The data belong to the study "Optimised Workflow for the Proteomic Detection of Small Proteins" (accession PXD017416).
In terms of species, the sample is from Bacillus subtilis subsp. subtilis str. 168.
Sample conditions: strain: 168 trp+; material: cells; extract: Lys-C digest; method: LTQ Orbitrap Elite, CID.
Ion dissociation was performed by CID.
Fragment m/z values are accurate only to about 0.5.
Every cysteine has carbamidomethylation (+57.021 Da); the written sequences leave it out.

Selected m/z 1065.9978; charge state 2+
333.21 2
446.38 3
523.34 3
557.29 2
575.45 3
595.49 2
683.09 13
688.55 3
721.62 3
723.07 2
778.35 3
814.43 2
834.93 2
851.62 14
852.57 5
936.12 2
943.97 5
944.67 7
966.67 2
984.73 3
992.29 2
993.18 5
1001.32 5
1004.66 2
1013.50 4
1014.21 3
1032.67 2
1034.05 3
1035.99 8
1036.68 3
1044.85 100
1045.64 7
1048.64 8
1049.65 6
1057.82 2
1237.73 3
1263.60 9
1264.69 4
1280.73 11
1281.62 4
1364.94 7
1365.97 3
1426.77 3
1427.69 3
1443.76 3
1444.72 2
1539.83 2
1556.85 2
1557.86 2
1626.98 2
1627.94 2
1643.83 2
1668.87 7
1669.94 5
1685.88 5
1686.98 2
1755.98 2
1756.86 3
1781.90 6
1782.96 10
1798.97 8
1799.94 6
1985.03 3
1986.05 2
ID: (carb)-SNPYFDNRQDYLELWK (strong)
PTMs: carbamylation on the N-terminus; Formula: C97H135N25O30; Theoretical neutral mass: 2129.9807 Da; Share of listed intensity explained: 42%; Backbone bonds with an ion: 10 of 15; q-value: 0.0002; Protein: Uncharacterized N-acetyltransferase YlbP (ylbP, O34468); Position in protein: 69-84; Species: Bacillus subtilis
Fragment assignments: 333.21: y2+ +WK; 446.38: y3+ +L; 575.45: y4+ +E; 688.55: y5+ +L; 851.62: y6+ +Y; 966.67: y7+ +D; 1364.94: y10+ +NRQ; 683.09: y10++; 1626.98: y12+ +FD; 1001.32: y15++ +NPY; 1280.73: b10+; 1443.76: b11+ +Y; 1556.85: b12+ +L; 1685.88: b13+ +E; 1798.97: b14+ +L; 1985.03: b15+ +W; 1263.60: b10-NH3+; 1426.77: b11-NH3+; 1539.83: b12-NH3+; 1668.87: b13-NH3+; 1781.90: b14-NH3+; 852.57: y6+ isotope; 1264.69: b10-NH3+ isotope; 1281.62: b10+ isotope; 1365.97: y10+ isotope; 1427.69: b11-NH3+ isotope; 1444.72: b11+ isotope; 1557.86: b12+ isotope; 1627.94: y12+ isotope; 1669.94: b13-NH3+ isotope; 1686.98: b13+ isotope; 1799.94: b14+ isotope; 1986.05: b15+ isotope